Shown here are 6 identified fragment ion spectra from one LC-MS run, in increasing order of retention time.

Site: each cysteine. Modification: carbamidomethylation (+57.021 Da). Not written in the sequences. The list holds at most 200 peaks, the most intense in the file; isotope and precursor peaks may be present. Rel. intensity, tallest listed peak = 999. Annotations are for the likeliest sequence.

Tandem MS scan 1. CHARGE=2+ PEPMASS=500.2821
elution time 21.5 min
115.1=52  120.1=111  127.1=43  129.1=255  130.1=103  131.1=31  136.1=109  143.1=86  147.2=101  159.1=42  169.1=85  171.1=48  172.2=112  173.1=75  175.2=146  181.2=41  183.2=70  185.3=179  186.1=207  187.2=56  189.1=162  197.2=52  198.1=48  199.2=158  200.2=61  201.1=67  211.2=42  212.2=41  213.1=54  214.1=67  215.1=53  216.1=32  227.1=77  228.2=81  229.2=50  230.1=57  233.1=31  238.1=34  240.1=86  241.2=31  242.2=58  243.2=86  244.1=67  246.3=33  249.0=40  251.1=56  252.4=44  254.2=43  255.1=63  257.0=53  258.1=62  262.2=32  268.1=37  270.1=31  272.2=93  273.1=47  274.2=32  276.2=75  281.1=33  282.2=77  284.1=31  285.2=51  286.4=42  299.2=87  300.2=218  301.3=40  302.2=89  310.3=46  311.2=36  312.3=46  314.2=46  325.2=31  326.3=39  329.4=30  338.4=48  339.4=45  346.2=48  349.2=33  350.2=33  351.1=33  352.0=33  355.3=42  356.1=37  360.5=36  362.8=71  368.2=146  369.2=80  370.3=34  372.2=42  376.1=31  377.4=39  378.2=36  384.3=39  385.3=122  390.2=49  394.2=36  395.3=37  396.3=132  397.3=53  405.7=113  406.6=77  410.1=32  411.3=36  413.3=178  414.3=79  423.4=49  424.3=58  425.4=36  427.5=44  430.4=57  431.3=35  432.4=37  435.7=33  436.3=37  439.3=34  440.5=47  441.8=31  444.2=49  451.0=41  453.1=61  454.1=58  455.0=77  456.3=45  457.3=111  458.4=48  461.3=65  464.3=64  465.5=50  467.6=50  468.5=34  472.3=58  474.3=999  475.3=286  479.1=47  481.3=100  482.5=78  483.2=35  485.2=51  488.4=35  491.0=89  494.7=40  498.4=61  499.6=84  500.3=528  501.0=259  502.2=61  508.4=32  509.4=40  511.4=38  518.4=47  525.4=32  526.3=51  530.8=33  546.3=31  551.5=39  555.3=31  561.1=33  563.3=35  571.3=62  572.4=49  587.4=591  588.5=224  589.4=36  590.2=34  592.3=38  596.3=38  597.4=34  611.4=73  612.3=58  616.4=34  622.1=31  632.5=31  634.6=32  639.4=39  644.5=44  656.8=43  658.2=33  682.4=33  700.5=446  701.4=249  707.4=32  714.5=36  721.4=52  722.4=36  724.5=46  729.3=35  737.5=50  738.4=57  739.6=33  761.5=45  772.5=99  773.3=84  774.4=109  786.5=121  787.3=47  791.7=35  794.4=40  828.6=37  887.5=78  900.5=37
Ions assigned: y1 +R 175.2; y3 +TT 377.4; y4 +P 474.3; y5 +I 587.4; y6 +I 700.5; y7 +Q 828.6; b2 +GG 115.1; b3 +G 172.2; b4 +Q 300.2; b5 +I 413.3; b6 +I 526.3; y4-17 457.3; b4-18 282.2; b5-18 395.3; b5-17 396.3; b6-18 508.4; a4 272.2; a5 385.3; y4 13C 475.3; y5 13C 588.5; y6 13C 701.4
Call: GGGQIIPTTR, high, 90%
Backbone bonds with an ion: 7 of 9; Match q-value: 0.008

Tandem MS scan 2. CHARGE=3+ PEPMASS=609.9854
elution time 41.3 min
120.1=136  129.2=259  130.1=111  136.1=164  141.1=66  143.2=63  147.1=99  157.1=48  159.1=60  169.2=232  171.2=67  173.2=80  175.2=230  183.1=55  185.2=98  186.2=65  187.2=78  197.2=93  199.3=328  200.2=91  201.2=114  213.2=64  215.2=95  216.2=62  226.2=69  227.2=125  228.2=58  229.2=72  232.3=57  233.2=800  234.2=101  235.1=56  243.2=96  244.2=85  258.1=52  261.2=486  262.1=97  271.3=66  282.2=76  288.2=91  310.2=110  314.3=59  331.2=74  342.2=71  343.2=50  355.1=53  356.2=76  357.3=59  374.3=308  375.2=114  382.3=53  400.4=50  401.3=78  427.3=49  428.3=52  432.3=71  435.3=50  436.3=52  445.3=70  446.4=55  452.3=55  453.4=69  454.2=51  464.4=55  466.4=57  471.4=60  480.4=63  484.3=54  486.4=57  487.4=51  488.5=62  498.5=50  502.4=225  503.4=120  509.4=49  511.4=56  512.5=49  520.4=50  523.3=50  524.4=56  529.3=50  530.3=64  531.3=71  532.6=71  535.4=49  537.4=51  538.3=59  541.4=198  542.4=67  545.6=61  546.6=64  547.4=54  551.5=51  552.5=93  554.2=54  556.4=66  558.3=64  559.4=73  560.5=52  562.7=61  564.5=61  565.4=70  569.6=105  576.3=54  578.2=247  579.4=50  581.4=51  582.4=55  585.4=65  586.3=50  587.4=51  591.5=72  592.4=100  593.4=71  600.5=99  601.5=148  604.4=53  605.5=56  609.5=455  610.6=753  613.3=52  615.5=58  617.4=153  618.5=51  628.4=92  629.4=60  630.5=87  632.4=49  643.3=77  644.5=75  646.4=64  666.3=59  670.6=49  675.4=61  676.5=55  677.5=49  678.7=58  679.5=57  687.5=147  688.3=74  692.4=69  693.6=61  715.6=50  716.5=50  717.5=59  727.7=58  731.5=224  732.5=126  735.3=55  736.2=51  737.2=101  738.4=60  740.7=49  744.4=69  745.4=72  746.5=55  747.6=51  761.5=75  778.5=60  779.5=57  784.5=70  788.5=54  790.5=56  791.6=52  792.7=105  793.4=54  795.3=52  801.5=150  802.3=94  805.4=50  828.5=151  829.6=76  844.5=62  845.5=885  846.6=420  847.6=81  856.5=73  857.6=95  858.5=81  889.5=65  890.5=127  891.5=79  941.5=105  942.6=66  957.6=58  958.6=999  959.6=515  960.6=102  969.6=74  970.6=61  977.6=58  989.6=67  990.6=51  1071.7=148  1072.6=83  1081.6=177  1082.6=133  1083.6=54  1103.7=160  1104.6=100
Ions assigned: y1 +K 147.1; y3 +RE 432.3; y5 +VD 646.4; y6 +D 761.5; y7 +E 890.5; y8 +V 989.6; y9 +N 1103.7; y9^2 552.5; y11^2 +GV 630.5; y12^2 +N 687.5; y13^2 +V 737.2; y14^2 +E 801.5; b2 +LI 227.2; b3 +E 356.2; y5-18 628.4; a2 199.3; y7 13C 891.5; y8 13C 990.6; y9 13C 1104.6
Call: LIEVNGVNVEDVDREK, very high, 99%
Backbone bonds with an ion: 11 of 15; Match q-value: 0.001

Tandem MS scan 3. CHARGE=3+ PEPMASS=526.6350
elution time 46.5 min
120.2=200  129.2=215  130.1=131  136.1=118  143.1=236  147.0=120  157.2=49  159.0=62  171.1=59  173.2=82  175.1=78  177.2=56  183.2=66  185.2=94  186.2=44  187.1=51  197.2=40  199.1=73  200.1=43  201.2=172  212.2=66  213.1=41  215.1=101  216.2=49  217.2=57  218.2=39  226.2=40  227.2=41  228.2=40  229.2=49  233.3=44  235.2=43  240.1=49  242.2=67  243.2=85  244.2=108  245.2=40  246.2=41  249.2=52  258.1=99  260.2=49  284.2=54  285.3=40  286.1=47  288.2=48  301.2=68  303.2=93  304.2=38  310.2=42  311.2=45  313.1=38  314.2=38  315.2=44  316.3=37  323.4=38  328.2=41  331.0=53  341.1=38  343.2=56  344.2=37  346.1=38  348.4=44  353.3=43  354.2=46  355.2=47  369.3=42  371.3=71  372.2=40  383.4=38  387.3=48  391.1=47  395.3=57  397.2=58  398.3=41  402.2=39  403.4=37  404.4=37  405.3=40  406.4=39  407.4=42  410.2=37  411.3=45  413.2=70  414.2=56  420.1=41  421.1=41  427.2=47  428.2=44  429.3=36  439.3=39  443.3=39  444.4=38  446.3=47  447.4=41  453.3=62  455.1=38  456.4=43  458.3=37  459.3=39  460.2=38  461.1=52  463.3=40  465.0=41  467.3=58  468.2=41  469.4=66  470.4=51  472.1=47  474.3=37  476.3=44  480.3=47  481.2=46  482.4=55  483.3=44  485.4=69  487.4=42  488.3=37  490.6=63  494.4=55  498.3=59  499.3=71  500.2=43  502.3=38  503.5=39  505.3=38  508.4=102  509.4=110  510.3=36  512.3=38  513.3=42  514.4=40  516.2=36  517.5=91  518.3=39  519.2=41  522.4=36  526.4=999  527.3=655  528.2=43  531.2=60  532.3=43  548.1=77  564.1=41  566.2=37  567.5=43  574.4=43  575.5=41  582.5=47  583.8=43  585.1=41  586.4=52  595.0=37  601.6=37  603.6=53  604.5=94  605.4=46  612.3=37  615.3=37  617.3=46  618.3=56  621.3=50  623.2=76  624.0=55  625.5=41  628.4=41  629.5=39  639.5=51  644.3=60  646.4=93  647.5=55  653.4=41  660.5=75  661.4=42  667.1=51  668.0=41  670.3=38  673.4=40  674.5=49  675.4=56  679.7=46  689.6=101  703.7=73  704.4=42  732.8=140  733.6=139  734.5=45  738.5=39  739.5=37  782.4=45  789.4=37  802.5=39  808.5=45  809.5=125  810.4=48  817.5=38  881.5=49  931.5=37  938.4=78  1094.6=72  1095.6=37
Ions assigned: y1 +K 147.0; y2 +L 260.2; y6 673.4; y7 +E 802.5; y8 +E 931.5; y9 +Y 1094.6; y9^2 548.1; y10^2 +I 604.5; y12^2 +GL 689.6; y13^2 +S 732.8; b2 +IS 201.2; b3 +G 258.1; b4 +L 371.3; y1-18 129.2; a2 173.2; imm Y 136.1; y9 13C 1095.6
Call: ISGLIYEETRGVLK, high, 85%; another sequence or form, very low, 15%
Backbone bonds with an ion: 10 of 13; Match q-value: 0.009

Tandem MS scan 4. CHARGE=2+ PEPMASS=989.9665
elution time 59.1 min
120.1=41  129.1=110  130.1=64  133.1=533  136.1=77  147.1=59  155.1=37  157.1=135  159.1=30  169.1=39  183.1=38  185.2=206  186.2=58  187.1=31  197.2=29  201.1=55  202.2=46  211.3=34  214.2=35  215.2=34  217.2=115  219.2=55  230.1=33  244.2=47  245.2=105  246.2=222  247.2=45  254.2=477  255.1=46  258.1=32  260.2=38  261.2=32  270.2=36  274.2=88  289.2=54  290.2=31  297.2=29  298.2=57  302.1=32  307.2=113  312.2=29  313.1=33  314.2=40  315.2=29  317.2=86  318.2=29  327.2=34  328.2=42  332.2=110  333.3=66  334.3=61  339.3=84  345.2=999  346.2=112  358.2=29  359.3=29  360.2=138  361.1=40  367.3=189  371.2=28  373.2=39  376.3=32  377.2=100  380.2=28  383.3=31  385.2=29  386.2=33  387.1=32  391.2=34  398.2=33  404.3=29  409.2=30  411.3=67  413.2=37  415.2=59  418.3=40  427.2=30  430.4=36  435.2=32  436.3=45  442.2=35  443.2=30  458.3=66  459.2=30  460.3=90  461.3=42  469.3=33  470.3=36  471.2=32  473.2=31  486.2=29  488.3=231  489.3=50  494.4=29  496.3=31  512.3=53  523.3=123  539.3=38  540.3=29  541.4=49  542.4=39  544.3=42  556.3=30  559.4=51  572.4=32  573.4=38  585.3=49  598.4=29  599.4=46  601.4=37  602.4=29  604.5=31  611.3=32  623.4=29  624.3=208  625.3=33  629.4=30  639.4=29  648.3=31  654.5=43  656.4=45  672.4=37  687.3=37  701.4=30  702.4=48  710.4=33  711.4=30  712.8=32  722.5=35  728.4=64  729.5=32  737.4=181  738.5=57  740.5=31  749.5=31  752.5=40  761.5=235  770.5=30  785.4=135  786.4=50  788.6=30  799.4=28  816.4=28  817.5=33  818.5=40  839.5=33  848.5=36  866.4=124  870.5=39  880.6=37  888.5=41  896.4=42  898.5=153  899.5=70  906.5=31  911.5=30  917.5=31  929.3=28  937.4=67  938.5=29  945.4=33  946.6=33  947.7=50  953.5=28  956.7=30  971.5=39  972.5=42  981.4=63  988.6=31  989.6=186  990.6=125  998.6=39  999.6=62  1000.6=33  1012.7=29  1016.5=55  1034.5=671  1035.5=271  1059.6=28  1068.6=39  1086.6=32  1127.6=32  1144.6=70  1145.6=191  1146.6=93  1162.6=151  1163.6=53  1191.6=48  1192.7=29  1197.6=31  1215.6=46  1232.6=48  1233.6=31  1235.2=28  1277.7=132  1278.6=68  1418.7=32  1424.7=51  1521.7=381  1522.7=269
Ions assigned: y1 +K 147.1; y2 +C 307.2; y3 +E 436.3; y4 +S 523.3; y5 +T 624.3; y6 +I 737.4; y7 +E 866.4; y9 +PA 1034.5; y10 +Q 1162.6; y11 +D 1277.7; y12 +F 1424.7; y13 +P 1521.7; y13^2 761.5; b2 +AL 185.2; b3 +C 345.2; b4 +I 458.3; b6 +PF 702.4; b7 +D 817.5; y1-18 129.1; y2-18 289.2; y7-18 848.5; y8-18^2 460.3; y9-18 1016.5; y10-18 1144.6; y10-17 1145.6; b3-18 327.2; b7-18 799.4; a2 157.1; a3 317.2; imm F 120.1; y5 13C 625.3; y6 13C 738.5; y9 13C 1035.5; y10-17 13C 1146.6; y10 13C 1163.6; y11 13C 1278.6; y13 13C 1522.7
Call: ALCIPFDQPAEITSECK, very high, 99%
Backbone bonds with an ion: 14 of 16; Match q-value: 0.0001

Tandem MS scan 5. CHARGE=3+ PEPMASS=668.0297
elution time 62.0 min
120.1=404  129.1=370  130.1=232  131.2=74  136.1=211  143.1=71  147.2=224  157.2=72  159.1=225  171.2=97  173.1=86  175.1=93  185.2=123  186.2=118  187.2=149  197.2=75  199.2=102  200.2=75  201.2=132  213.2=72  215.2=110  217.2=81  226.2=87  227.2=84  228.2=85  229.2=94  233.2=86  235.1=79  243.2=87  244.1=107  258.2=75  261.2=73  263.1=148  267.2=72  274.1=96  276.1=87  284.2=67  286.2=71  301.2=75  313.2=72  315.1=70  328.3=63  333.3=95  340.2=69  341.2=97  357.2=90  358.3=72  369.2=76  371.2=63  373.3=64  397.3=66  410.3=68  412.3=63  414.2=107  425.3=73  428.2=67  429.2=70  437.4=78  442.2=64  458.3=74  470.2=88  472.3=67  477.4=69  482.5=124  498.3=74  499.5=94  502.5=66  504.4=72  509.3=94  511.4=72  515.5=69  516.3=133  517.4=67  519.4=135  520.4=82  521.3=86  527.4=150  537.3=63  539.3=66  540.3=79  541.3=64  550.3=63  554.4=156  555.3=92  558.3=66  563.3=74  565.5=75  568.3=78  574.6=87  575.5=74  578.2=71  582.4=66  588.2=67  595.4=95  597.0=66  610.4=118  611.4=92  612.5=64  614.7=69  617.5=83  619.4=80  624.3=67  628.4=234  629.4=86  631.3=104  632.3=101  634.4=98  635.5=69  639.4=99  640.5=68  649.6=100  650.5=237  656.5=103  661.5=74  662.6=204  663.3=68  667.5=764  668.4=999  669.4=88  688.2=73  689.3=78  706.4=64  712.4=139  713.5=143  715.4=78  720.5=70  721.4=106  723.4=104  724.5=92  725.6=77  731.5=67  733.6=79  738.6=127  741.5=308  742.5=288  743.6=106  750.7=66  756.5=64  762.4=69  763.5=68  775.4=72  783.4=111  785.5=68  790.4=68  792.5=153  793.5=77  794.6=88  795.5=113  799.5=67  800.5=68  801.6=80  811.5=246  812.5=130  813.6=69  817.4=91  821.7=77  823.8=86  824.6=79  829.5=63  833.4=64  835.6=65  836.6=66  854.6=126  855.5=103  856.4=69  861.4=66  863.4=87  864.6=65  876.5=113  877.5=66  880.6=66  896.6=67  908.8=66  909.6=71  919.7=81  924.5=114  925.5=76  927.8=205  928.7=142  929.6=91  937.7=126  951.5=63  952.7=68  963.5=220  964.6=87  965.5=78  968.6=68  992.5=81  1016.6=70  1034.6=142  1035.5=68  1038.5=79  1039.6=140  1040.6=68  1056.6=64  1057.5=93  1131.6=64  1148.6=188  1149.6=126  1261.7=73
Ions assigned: y1 +K 147.2; y2 +W 333.3; y3 +W 519.4; y4 +D 634.4; y5 +K 762.4; y6 +N 876.5; y7 +S 963.5; y7^2 482.5; y8 +A 1034.6; y9 +N 1148.6; y10 +L 1261.7; y10^2 631.3; y12^2 +TL 738.6; y16^2 937.7; b3 +KGD 301.2; b4 +I 414.2; b5 +L 527.4; b6 +T 628.4; b7 +L 741.5; b8 +L 854.6; b9 +N 968.6; b15^2 835.6; y1-18 129.1; b3-17 284.2; b4-17 397.3; imm W 159.1; b6 13C 629.4; y6 13C 877.5; y7 13C 964.6; y8 13C 1035.5; y9 13C 1149.6
Call: KGDILTLLNASNKDWWK, very high, 99%
Backbone bonds with an ion: 15 of 16; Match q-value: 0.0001

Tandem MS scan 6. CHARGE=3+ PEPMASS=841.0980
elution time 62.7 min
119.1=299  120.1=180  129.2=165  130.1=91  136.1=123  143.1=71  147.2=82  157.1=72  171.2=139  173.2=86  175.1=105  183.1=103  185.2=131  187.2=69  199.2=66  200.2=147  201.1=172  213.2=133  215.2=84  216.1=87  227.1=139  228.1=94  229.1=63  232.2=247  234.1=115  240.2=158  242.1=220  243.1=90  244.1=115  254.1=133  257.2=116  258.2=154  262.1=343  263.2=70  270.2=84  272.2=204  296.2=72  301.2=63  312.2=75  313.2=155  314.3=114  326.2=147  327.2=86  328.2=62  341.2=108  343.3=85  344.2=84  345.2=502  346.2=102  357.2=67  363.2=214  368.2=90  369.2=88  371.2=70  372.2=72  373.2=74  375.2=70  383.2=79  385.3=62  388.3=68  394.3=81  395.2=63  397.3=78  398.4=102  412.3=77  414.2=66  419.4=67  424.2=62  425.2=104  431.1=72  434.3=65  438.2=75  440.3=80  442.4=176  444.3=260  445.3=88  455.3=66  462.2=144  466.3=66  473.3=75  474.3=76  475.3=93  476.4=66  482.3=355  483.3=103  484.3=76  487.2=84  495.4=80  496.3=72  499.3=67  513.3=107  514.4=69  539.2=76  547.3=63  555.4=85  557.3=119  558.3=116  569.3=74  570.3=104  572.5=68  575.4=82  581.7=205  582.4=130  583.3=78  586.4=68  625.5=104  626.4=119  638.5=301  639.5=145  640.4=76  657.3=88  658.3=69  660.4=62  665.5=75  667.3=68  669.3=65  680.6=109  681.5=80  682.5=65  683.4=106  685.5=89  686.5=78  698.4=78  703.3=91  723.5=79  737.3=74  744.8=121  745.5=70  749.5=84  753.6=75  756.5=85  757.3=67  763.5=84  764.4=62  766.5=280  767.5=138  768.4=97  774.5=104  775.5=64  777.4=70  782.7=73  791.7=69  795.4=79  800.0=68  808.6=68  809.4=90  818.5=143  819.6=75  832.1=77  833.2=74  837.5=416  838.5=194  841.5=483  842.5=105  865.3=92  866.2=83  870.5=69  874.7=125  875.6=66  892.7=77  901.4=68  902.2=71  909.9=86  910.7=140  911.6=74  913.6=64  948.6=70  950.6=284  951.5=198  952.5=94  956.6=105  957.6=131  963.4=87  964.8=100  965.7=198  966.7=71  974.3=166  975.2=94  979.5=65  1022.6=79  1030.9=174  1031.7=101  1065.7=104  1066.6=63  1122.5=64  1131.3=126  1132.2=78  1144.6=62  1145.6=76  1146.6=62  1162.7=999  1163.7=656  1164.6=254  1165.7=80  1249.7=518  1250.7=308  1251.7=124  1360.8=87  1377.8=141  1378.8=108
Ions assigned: y1 +R 175.1; y2 +G 232.2; y3 +I 345.2; y4 +H 482.3; y6 +GV 638.5; y7 +Q 766.5; y8 +A 837.5; y9 +I 950.6; y10 +D 1065.7; y11 +P 1162.7; y12 +S 1249.7; y12^2 625.5; y13 +Q 1377.8; y14^2 +Q 753.6; y16^2 +IE 874.7; y18^2 +QA 974.3; y19^2 +L 1030.9; b2 +TC 262.1; b3 +T 363.2; b4 +V 462.2; b5 +L 575.4; b6 +Q 703.3; b7 +A 774.5; b10 +IEQ 1144.6; y2-17 215.2; y7-17 749.5; b2-18 244.1; b5-18 557.3; b7-18 756.5; b8-17 870.5; a2 234.1; b12^2 or y13-18^2 680.6; y4 13C 483.3; y6 13C 639.5; y7 13C 767.5; b7 13C 775.5; y8 13C 838.5; y9 13C 951.5; y10 13C 1066.6; y11 13C 1163.7; y12 13C 1250.7; y13 13C 1378.8
Call: TCTVLQAIEQQSPDIAQGVHIGR, very high, 99%
Backbone bonds with an ion: 19 of 22; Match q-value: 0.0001

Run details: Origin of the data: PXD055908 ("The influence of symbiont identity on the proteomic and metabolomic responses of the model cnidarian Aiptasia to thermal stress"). The sample was obtained from Exaiptasia diaphana. Conditions of this sample: material: host tissue fraction (symbionts removed). Cleaved with trypsin. Fragmentation: HCD; instrument: Orbitrap Fusion Lumos. Low-resolution MS/MS; allow 0.5 m/z on fragment masses.